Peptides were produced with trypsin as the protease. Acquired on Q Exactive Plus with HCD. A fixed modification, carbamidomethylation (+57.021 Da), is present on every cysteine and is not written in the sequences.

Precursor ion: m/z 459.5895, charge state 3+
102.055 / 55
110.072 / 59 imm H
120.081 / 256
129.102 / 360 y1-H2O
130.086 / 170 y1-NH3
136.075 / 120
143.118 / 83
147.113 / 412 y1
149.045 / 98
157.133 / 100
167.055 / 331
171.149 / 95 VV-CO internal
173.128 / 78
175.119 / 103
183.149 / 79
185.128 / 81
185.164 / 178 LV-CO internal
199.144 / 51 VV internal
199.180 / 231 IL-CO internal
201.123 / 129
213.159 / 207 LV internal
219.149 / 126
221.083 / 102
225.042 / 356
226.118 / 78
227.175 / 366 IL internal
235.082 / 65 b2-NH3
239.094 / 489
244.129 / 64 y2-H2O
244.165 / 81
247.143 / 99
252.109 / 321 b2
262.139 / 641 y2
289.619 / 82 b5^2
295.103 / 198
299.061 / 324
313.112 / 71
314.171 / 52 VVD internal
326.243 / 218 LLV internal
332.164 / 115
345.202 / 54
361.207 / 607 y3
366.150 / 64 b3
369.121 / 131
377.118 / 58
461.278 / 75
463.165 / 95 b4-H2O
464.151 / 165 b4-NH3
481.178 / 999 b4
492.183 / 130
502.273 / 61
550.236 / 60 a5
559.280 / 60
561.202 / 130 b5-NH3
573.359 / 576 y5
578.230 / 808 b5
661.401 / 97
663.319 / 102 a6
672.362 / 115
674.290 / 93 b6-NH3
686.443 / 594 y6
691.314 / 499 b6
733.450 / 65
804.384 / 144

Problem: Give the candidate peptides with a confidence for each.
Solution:
  NHNDPILLVVDK | 99%

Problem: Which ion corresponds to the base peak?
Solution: At m/z 481.178: b4, corresponding to the first 4 residues (NHND), charge 1+.

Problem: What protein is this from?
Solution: Uncharacterized protein (Mp_1g20960, A0AAF6ASH0), residues 370 to 381; number of other genes with the same peptide: 1.

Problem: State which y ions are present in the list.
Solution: y1, y2, y3, y5 and y6.